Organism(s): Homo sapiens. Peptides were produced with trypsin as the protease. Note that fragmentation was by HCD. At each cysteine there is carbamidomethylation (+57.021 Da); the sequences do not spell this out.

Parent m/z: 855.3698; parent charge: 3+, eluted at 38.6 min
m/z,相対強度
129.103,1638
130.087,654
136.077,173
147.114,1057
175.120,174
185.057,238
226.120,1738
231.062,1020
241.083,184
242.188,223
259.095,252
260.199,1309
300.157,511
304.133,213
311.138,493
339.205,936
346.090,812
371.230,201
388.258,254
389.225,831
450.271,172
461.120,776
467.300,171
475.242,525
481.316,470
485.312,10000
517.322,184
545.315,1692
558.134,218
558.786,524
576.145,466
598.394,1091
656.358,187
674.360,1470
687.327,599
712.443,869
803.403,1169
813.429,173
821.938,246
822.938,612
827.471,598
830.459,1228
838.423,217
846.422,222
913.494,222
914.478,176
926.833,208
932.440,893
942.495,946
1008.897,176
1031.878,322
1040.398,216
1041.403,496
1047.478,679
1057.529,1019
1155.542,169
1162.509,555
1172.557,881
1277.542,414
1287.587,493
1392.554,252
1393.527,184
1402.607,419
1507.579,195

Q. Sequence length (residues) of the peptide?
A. 22 residues long.

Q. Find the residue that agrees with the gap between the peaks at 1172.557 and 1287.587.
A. Delta = 115.030; match: aspartate (D) (residue mass 115.027).

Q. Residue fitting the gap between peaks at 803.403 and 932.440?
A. Gap 129.037: glutamate (E), residue mass 129.043.

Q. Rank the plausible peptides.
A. KIM[Oxidation]GVEEEDDDDDDDDNLPQLK (0.99)

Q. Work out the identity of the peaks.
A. y_1-H2O 129.103, y_1-NH3 130.087, y_1 147.114, internal-PQ 226.120, internal-DD 231.062, internal-EE-H2O 241.083, b_2 242.188, internal-EE 259.095, y_2 260.199, internal-M[Oxidation]GV 304.133, internal-LPQ 339.205, internal-DDD 346.090, y_3-NH3 371.230, y_3 388.258, b_3 389.225, internal-DDDD 461.120, y_4-H2O 467.300, b_5-CH4SO 481.316, y_4 485.312, a_5 517.322, b_5 545.315, y_5 598.394, b_6-H2O 656.358, b_6 674.360, y_6 712.443, b_7 803.403, y_7 827.471, b_16²⁺ 926.833, b_8 932.440, y_8 942.495, b_18-NH3²⁺ 1031.878, b_18²⁺ 1040.398, b_9 1047.478, y_9 1057.529, y_10-NH3 1155.542, b_10 1162.509, y_10 1172.557, b_11 1277.542, y_11 1287.587, b_12 1392.554, y_12 1402.607, b_13 1507.579

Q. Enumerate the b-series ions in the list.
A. b2, b3, b5, b6, b7, b8, b9, b10, b11, b12, b13, b16 and b18.

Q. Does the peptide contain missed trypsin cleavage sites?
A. 1: after K1.

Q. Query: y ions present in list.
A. y1, y2, y3, y4, y5, y6, y7, y8, y9, y10, y11 and y12.